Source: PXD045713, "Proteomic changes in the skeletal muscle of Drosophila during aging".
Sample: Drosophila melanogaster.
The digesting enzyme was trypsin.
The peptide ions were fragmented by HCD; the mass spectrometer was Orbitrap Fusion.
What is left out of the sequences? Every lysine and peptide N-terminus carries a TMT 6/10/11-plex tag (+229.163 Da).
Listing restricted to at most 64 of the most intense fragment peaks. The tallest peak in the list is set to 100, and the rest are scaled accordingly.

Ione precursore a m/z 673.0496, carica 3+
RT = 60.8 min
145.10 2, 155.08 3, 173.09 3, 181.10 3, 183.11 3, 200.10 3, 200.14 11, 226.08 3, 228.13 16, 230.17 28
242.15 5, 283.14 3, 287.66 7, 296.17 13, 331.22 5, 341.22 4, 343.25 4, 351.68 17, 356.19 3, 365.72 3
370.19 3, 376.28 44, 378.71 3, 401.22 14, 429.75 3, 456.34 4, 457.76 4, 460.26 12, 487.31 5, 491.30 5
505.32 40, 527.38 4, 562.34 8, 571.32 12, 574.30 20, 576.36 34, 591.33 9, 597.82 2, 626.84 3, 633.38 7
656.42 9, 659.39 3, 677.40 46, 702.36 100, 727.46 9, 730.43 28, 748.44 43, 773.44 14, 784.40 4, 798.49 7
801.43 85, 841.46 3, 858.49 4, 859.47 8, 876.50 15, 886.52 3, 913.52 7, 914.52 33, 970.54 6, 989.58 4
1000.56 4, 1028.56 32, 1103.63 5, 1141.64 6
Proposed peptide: TENQVINLQATAEK (prob. 99%)
PTMs: only the fixed ones; Share of listed intensity explained: 80%; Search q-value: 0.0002; Precursor neutral mass: 2016.127 Da
Assigned peaks: 145.10 internal-AT-CO | 155.08 internal-AT-H2O | 173.09 internal-AT | 200.10 internal-QA | 200.14 internal-QV-CO | 228.13 internal-QV | 230.17 whole tag | 242.15 internal-LQ | 331.22 b1 | 341.22 internal-QVI | 356.19 internal-NLQ | 365.72 y5-H2O^2 | 376.28 y1 | 429.75 y6-H2O^2 | 460.26 b2 | 487.31 y2-H2O | 505.32 y2 | 574.30 b3 | 576.36 y3 | 659.39 y4-H2O | 677.40 y4 | 702.36 b4 | 730.43 y5-H2O | 748.44 y5 | 773.44 a5 | 784.40 b5-NH3 | 801.43 b5 | 858.49 y6-H2O | 859.47 y6-NH3 | 876.50 y6 | 886.52 a6 | 914.52 b6 | 989.58 y7 | 1000.56 a7 | 1028.56 b7 | 1103.63 y8 | 1141.64 b8